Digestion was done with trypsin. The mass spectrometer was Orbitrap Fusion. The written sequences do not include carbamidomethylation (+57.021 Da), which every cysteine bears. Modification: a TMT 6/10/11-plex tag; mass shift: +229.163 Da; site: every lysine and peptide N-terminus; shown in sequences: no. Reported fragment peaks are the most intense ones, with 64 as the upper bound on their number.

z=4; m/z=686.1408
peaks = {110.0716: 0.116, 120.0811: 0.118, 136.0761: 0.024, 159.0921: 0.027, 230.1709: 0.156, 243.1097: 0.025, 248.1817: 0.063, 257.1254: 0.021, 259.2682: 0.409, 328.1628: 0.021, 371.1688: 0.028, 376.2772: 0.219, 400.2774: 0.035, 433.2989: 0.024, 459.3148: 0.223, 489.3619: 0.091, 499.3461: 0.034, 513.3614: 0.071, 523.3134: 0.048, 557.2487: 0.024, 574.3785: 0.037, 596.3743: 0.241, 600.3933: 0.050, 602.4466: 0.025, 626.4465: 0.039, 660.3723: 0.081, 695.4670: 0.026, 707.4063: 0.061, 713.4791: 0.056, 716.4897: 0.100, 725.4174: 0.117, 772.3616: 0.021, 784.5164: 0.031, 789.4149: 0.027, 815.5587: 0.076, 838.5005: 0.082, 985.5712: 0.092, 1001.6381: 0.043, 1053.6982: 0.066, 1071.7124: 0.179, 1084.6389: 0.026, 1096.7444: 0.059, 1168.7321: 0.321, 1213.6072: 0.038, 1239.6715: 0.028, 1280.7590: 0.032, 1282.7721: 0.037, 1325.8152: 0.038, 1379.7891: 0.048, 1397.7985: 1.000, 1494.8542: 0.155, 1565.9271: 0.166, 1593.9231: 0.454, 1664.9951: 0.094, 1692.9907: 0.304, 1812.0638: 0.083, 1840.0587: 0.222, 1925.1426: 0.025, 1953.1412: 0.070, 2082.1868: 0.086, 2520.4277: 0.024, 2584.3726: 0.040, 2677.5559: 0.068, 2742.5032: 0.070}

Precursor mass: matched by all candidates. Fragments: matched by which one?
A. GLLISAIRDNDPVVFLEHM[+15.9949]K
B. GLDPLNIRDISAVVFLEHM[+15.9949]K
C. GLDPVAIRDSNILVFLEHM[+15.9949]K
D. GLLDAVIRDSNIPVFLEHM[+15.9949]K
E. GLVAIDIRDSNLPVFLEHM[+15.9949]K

(A)

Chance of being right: 99%
Matched peaks: {"110.0716": "imm. H", "120.0811": "imm. F", "230.1709": "cleaved tag", "376.2772": "y1", "400.2774": "b2", "459.3148": "y2-CH4SO", "513.3614": "b3", "523.3134": "y2", "596.3743": "y3-CH4SO", "626.4465": "b4", "660.3723": "y3", "695.4670": "b5-H2O", "713.4791": "b5", "725.4174": "y4-CH4SO", "784.5164": "b6", "789.4149": "y4", "838.5005": "y5-CH4SO", "985.5712": "y6-CH4SO", "1053.6982": "b8", "1084.6389": "y7-CH4SO", "1168.7321": "b9", "1280.7590": "y9-CH4SO", "1282.7721": "b10", "1379.7891": "b11-H2O", "1397.7985": "b11", "1494.8542": "b12", "1565.9271": "a13", "1593.9231": "b13", "1664.9951": "a14", "1692.9907": "b14", "1812.0638": "a15", "1840.0587": "b15", "1925.1426": "a16", "1953.1412": "b16", "2082.1868": "b17"}